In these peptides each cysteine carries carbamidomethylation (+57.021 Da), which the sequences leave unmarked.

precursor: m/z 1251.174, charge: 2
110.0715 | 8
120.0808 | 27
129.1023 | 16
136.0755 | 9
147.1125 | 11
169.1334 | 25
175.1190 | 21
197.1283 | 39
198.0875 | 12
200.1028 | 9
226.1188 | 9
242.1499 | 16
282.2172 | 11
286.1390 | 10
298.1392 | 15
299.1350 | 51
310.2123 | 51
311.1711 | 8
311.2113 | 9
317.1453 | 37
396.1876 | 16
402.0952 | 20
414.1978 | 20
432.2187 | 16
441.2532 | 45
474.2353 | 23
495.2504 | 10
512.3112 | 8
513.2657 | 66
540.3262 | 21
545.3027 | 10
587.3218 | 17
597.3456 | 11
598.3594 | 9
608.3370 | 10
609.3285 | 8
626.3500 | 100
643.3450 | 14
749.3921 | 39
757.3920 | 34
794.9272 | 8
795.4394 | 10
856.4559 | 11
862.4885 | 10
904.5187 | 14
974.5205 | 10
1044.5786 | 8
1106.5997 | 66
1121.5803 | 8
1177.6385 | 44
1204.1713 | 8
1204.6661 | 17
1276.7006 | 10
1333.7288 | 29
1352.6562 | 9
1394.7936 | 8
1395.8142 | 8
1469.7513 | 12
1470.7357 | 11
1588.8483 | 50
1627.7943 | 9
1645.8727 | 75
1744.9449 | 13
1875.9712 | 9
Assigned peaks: 175.1190 y1 | 432.2187 y3 | 545.3027 y4 | 749.3921 y6 | 862.4885 y7 | 1106.5997 y9 | 1177.6385 y10 | 1276.7006 y11 | 1333.7288 y12 | 1588.8483 y15 | 794.9272 y15++ | 1645.8727 y16 | 1744.9449 y17 | 1875.9712 y18 | 1044.5786 y20++ | 317.1453 b3 | 414.1978 b4 | 513.2657 b5 | 626.3500 b6 | 757.3920 b7 | 856.4559 b8 | 198.0875 b2-H2O | 299.1350 b3-H2O | 396.1876 b4-H2O | 495.2504 b5-H2O | 608.3370 b6-H2O | 598.3594 a6 | 169.1334 internal-PV-CO | 197.1283 internal-PV | 242.1499 internal-IQ | 310.2123 internal-PVI | 311.1711 internal-VGPG | 441.2532 internal-PVIM | 597.3456 internal-PVIMVG | 120.0808 immonium F
Call: (carb)-ATTPVIMVGPGTGVAPFIGFIQER (confidence 99%)
PTMs: carbamylation on the N-terminus
Elemental formula: C114H181N29O32S
Calculated monoisotopic mass: 2500.3148 Da
Backbone bonds with an ion: 16 of 23
Protein match: NADPH--cytochrome P450 reductase (POR, P16435)
Taxon: Homo sapiens
Residues whose order the peaks leave open: A1-T3, P10-T12, P16-F17, G19-F20, Q22-E23

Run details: The sample analysed here came from Homo sapiens. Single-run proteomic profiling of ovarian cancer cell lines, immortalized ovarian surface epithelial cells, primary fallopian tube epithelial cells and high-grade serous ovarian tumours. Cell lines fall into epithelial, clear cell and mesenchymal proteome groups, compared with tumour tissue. Recorded for this sample: material: cell line; strain: SNU119. Proteins were cut into peptides with trypsin. Fragmentation used: HCD.